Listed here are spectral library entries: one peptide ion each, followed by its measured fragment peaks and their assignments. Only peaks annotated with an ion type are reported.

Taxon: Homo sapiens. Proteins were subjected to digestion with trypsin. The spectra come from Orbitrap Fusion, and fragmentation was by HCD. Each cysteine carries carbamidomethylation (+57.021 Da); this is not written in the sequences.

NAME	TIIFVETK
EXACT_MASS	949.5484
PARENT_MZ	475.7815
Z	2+
n;mz;Abundance;Annotation
1;120.081;4;imm. F
2;129.102;4;y1-H2O
3;130.086;2;y1-NH3
4;147.113;5;y1
5;187.144;100;a2
6;201.124;1;int. VE-CO
7;215.139;16;b2
8;219.149;5;int. FV-CO
9;229.118;5;int. VE
10;230.149;4;y2-H2O
11;233.165;10;int. IF-CO
12;247.144;6;int. FV
13;248.161;21;y2
14;261.160;19;int. IF
15;330.166;2;int. VET
16;359.192;16;y3-H2O
17;376.187;4;int. FVE
18;377.202;11;y3
19;458.263;2;y4-H2O
20;489.271;3;int. IFVE
21;605.332;1;y5-H2O
22;623.341;26;y5
23;718.412;3;y6-H2O
24;736.425;36;y6
P(correct): 0.99

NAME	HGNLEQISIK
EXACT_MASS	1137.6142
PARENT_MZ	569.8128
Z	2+
n;mz;Abundance;Annotation
1;129.102;30;y1-H2O
2;130.086;52;y1-NH3
3;147.113;52;y1
4;195.087;48;b2
5;260.198;30;y2
6;309.132;17;b3
7;347.229;50;y3
8;422.214;34;b4
9;440.218;17;b8++
10;460.313;19;y4
11;551.253;63;b5
12;560.804;34;parent-H2O++
13;679.320;100;b6
14;792.412;34;b7
15;830.495;15;y7
16;861.417;78;b8-H2O
17;879.425;43;b8
18;944.536;38;y8
19;1001.557;96;y9
P(correct): 0.99

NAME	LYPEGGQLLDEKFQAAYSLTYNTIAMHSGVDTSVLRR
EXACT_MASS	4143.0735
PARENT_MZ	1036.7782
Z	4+
n;mz;Abundance;Annotation
1;120.080;3;imm. F
2;136.076;33;imm. Y
3;175.119;8;y1
4;199.108;13;int. PE-CO
5;227.103;19;int. PE
6;249.160;48;a2
7;277.155;11;b2
8;284.125;8;int. PEG
9;341.146;6;int. PEGG
10;347.170;4;int. FQA
11;366.232;3;y6++
12;469.204;15;int. PEGGQ
13;582.290;19;int. PEGGQL
14;679.350;5;y12++
15;714.872;10;y13++
16;731.454;30;y6
17;771.406;9;y14++
18;821.936;9;y15++
19;858.443;3;b8
20;878.958;21;y16++
21;953.463;4;b17-H2O++
22;960.493;28;y17++
23;967.742;10;y35++++
24;967.992;40;y35++++ M+1
25;968.242;44;y35++++ M+2
26;1002.514;10;y18-NH3++
27;1011.017;47;y18++
28;1020.194;5;y27+++
29;1020.525;11;y27+++ M+1
30;1058.537;5;y28+++
31;1067.556;30;y19++
32;1102.552;8;y20-NH3++
33;1111.077;53;y20++
34;1184.108;8;y21-NH3++
35;1192.612;51;y21++
36;1214.617;20;y33+++
37;1219.609;5;y22-NH3++
38;1228.131;31;y22++
39;1228.625;56;y22++ M+1
40;1254.627;4;y23-H2O++
41;1257.628;7;y34+++
42;1257.966;18;y34+++ M+1
43;1263.644;35;y23++
44;1289.979;26;y35+++
45;1290.316;100;y35+++ M+1
46;1319.168;4;y24-NH3++
47;1327.672;17;y24++
48;1328.172;32;y24++ M+1
49;1465.257;5;y26++
50;1465.757;11;y26++ M+1
51;1529.778;7;y27++
52;1530.283;14;y27++ M+1
53;1578.783;5;y28-NH3++
54;1587.287;9;y28++
55;1643.821;4;y29++
P(correct): 0.99